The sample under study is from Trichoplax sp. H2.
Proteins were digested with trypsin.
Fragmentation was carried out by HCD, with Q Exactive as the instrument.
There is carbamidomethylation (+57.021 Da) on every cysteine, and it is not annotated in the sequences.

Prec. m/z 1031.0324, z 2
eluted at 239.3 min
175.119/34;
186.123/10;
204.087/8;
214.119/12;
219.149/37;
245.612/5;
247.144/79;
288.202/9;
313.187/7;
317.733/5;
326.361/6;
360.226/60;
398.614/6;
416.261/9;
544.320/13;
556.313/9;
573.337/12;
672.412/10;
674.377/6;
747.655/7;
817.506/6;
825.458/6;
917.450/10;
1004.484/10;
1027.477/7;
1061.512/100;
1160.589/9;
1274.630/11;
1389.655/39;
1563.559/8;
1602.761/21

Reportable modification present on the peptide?
No, there is none to report.

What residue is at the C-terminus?
Residue: arginine (R).

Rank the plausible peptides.
VFIVNVDNVGSNQMQQIR
Probability correct: 0.99
Close rivals: none in contention

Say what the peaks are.
175.119: y1, 186.123: VN-CO internal, 214.119: VN internal, 219.149: a2, 247.144: b2, 288.202: y2, 313.187: VNV internal, 360.226: b3, 416.261: y3, 544.320: y4, 556.313: b5-NH3, 573.337: b5, 672.412: b6, 917.450: y7, 1004.484: y8, 1061.512: y9, 1160.589: y10, 1274.630: y11, 1389.655: y12, 1602.761: y14